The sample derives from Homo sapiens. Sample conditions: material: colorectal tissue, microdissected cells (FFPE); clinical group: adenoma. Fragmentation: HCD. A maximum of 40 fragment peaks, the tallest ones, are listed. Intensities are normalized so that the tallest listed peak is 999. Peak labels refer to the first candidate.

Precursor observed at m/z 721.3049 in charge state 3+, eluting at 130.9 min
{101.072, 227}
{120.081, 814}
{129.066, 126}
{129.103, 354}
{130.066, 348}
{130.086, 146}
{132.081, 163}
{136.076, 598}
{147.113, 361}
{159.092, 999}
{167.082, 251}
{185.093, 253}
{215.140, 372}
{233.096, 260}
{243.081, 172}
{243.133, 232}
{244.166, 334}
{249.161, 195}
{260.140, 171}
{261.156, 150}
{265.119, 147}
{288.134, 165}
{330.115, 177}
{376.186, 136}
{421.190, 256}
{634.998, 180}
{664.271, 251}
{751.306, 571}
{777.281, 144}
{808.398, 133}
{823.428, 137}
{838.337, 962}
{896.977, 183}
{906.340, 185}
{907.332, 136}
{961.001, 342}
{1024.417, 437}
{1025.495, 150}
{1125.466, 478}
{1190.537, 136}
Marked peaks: F immonium 120.08, y1-H2O 129.10, y1-NH3 130.09, y1 147.11, W immonium 159.09, int LT 215.14, a2 233.10, b2-H2O 243.08, int TW-CO 260.14, y2 261.16, int TW 288.13, b3-H2O 330.12, y3 421.19, y5 664.27, y6 751.31, b7 777.28, y7 838.34, b8-H2O 906.34, b8-NH3 907.33, y8 1024.42, y9 1125.47
Top hit: EMSSNNNFLTWSSNEC(+57.02)NK
Estimated confidence: secure
Monoisotopic mass: 2160.8841 Da; Backbone bonds with an ion: 9 of 17; Protein's organism: Homo sapiens; Residues whose order the peaks leave open: E1-N7, F8-L9, N14-E15